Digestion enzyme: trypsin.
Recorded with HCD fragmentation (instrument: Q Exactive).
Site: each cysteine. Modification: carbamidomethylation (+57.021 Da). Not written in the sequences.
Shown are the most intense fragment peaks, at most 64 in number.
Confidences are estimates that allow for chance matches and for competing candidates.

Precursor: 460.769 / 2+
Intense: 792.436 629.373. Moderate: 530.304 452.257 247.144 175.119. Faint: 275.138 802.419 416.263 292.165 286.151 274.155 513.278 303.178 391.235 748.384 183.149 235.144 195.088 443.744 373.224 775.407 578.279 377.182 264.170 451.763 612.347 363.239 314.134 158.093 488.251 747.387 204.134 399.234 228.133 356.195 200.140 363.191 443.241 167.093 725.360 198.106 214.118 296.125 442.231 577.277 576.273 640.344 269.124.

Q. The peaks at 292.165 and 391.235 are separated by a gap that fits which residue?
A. The difference is 99.070, which corresponds to valine (V), residue mass 99.068.

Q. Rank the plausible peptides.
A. KYVNIQR
Estimated probability: 99%

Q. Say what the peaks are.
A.
y1-NH3 158.093
y1 175.119
internal-NI-CO 200.140
internal-VN 214.118
internal-NI 228.133
a2 264.170
b2-H2O 274.155
b2-NH3 275.138
y2-NH3 286.151
b2 292.165
y2 303.178
internal-NIQ 356.195
a3 363.239
b3-H2O 373.224
internal-YVN 377.182
b3 391.235
y3-NH3 399.234
y3 416.263
p-H2O++ 451.763
p-NH3++ 452.257
b4-NH3 488.251
y4-NH3 513.278
y4 530.304
y5-NH3 612.347
y5 629.373
y6-NH3 775.407
y6 792.436

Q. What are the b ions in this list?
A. b2 and b3.

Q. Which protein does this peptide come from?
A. Isoleucine--tRNA ligase (ileS, O66651), residues 137 to 143.

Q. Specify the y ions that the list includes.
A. y1, y2, y3, y4, y5 and y6.

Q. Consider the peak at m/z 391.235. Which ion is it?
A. That peak, m/z 391.235, is b3: the first 3 residues (KYV), charge 1+.